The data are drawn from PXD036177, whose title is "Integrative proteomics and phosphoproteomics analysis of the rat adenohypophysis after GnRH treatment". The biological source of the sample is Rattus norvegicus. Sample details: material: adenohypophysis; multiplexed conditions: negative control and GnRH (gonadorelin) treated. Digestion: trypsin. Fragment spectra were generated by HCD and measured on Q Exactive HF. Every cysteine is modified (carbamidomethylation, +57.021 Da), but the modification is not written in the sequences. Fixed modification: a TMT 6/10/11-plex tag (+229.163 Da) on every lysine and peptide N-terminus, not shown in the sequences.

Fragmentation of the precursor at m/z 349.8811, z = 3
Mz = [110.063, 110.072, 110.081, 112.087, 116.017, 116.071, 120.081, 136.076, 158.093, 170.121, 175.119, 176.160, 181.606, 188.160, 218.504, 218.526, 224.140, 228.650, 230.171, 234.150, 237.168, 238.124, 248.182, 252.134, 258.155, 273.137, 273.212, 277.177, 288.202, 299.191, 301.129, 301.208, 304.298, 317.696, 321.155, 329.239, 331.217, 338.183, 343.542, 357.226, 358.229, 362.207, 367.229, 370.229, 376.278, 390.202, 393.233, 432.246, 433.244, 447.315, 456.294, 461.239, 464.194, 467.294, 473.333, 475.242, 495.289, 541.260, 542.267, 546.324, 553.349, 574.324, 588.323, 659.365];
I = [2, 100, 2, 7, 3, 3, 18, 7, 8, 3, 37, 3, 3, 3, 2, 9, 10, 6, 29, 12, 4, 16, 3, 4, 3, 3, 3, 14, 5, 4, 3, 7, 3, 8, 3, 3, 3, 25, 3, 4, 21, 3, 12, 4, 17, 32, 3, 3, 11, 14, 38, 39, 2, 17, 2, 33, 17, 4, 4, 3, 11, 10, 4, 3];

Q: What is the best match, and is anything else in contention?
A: AGHPPALR
Reliability: 99%
Could also be: none

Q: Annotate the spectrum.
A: imm H 110.072, y4 456.294, y1 175.119, cleaved tag 230.171, b2 358.229, a3 467.294, b3 495.289, y5^2 277.177, y5 553.349, y1-17 158.093, b1 301.208, imm R-17 112.087, y4^2 228.650, y2 288.202, a1 273.212